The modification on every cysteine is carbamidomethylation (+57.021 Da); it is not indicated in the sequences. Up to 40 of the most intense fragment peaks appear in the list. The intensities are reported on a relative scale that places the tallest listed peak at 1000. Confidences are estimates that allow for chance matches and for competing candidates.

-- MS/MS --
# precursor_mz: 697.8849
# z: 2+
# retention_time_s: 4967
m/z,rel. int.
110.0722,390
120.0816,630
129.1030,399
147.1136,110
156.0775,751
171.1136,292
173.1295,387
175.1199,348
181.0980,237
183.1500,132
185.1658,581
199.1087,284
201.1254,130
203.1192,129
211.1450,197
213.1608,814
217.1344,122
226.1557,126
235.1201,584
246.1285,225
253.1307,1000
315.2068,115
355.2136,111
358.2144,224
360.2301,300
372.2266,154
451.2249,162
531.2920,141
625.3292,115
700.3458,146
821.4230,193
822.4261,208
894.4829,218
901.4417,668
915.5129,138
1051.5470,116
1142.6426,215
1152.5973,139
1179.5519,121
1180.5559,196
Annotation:
| m/z | ion |
|---|---|
| 156.08 | y1 |
| 253.13 | y2 |
| 894.48 | y8 |
| 226.16 | b2 |
| 915.51 | b8 |
| 1142.64 | b10 |
| 235.12 | y2-H2O |
| 1152.60 | y10-NH3 |
| 625.33 | y11-NH3^2 |
| 355.21 | b3-H2O |
| 358.21 | int(PLF) |
| 110.07 | imm(H) |
| 120.08 | imm(F) |
Proposed sequence: KPFQGPLFLNPH
Estimated probability: 0.85
Also possible: nothing close
Modified residues: none; Elemental formula: C68H99N17O15; Matched intensity: 40%; Backbone bonds with an ion: 5 of 11; Precursor neutral mass: 1393.755 Da

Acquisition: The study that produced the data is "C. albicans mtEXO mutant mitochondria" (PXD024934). Organism: Candida albicans. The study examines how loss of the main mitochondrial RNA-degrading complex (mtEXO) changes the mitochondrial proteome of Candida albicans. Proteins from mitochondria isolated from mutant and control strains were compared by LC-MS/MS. The protein sample was treated with trypsin for digestion. Fragmentation: HCD; instrument: LTQ Orbitrap Elite.